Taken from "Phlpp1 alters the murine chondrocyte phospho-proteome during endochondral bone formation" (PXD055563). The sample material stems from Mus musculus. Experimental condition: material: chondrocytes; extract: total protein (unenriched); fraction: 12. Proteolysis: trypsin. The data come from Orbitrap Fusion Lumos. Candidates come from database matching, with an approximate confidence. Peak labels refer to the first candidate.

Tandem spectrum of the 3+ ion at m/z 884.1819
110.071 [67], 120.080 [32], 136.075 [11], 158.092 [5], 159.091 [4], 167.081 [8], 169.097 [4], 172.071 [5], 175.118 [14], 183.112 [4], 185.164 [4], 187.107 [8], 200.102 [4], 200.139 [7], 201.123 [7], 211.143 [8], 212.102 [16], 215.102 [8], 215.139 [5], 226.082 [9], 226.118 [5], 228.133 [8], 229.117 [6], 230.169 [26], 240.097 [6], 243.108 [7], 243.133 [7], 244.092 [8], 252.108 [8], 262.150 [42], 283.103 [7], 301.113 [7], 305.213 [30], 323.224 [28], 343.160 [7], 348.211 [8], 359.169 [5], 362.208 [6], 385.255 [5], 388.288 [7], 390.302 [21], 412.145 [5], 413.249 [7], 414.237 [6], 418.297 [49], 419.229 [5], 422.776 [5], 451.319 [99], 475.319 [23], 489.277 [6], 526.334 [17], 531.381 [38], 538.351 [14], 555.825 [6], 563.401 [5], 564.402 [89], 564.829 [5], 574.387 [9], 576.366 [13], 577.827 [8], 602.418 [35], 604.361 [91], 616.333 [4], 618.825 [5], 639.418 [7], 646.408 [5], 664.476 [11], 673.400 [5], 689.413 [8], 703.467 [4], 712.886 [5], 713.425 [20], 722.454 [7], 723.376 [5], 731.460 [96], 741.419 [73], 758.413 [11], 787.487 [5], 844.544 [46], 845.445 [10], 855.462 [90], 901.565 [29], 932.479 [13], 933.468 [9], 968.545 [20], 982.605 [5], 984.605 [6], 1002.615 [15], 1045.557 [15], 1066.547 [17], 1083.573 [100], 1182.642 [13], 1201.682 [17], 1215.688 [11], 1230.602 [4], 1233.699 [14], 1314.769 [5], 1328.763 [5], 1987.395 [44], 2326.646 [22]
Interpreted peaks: 451.32 y(1), 564.40 y(2), 418.30 b(1), 531.38 b(2), 602.42 b(3), 731.46 b(4), 844.54 b(5), 901.57 b(6), 1002.62 b(7), 1233.70 b(10), 984.61 b(7)-H2O, 1215.69 b(10)-H2O, 1328.76 b(11)-H2O, 390.30 a(1), 703.47 a(4), 305.21 whole tag
Putative IDs:
1. [+304.2071]-LLAELGTSGSIDGNNQLVIK[+304.2071] 99%
PTMs: a TMTpro tag on the N-terminus and a TMTpro tag on K20
Calculated monoisotopic mass: 2649.5198 Da
Mass error: +1.5 ppm
Bonds covered: 10 of 19
Protein: Eukaryotic translation initiation factor 2 subunit 2 (Eif2s2, Q99L45)
Position in protein: 238-257
Protein's organism: Mus musculus
Measured neutral mass: 2649.524 Da
Order not fixed by the main ion series: S8-S10, I11-V18